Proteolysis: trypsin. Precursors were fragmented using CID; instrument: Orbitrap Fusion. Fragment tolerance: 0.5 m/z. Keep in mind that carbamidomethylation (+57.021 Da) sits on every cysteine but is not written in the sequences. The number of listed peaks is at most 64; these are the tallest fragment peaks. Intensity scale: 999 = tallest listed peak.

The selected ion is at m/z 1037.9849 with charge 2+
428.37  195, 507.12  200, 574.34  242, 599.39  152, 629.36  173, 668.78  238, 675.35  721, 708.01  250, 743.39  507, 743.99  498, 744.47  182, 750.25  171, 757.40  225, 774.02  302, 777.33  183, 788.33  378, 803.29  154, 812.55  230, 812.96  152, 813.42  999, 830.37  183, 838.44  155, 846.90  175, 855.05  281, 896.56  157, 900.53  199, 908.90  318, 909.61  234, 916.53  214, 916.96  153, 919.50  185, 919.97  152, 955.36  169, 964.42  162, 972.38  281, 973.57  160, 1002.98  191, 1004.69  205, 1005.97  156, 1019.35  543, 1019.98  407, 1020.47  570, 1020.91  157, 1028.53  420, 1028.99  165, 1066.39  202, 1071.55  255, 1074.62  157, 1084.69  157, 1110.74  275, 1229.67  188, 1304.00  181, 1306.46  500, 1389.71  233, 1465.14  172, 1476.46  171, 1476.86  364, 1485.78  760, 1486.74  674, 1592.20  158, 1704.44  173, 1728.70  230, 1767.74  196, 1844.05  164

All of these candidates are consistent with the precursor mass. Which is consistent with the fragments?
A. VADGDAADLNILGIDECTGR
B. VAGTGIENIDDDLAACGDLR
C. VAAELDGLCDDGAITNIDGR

Option C. Looking at matched b and y ions, we get 3 for A, 1 for B and 12 for C.

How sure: 99%
Identified fragments: y5 = 574.34; b6 = 599.39; y6 = 675.35; y7 = 788.33; y9 = 916.53; parent-H2O 2+ = 1028.53; y12 = 1306.46; y14 = 1476.86; b17 = 1728.70